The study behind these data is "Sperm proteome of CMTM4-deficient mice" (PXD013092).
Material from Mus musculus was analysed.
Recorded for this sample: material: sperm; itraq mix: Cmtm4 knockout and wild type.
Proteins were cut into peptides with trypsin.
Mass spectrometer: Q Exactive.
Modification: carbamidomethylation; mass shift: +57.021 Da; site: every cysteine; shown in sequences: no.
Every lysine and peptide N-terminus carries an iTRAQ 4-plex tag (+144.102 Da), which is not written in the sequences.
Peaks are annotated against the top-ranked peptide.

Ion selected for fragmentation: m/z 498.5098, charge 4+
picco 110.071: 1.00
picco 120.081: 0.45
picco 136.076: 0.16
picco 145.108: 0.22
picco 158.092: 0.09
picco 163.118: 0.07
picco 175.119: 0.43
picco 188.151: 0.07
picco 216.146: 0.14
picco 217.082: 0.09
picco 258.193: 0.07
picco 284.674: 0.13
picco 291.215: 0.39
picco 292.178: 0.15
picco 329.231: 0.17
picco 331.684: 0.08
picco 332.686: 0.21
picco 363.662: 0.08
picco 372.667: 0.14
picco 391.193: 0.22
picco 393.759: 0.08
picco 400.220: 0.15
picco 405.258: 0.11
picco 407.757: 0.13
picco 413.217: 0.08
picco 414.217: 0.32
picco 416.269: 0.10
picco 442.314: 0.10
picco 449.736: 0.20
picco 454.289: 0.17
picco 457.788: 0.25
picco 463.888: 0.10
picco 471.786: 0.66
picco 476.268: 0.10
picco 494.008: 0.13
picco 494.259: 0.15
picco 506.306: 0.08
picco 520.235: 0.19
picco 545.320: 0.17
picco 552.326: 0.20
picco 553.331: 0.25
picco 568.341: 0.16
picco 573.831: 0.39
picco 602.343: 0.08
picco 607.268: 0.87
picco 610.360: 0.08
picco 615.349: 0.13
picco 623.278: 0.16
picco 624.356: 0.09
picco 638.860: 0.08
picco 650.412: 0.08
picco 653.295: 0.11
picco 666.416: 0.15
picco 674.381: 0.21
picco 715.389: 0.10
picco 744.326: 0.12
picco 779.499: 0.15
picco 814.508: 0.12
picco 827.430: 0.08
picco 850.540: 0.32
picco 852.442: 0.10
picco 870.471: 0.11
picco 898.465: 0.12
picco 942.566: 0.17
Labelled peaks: y1 175.119, y3 391.193, y4 520.235, y5 607.268, y6 744.326, y6^2 372.667, b6 814.508, b6^2 407.757, b7 942.566, b7^2 471.786, b8^2 545.320, b9^2 573.831, b10^2 624.356, y1-NH3 158.092, y6-H2O^2 363.662, b3-NH3 454.289, b5-NH3 650.412, b10-H2O^2 615.349, p-H2O^4 494.008, p-NH3^4 494.259, internal SE 217.082, immonium H 110.071, immonium F 120.081, whole tag 145.108
Best match: GLRPVFQFGTHSESER
Assignment confidence: 0.99
Molecular formula: C85[13C]3H135N26[15N]O26; Calculated monoisotopic mass: 1990.0143 Da; Explained intensity: 52%; Bond coverage: 9 of 15; Organism: Mus musculus; Precursor neutral mass: 1990.010 Da; Order taken from the database: G1-F6, S14-E15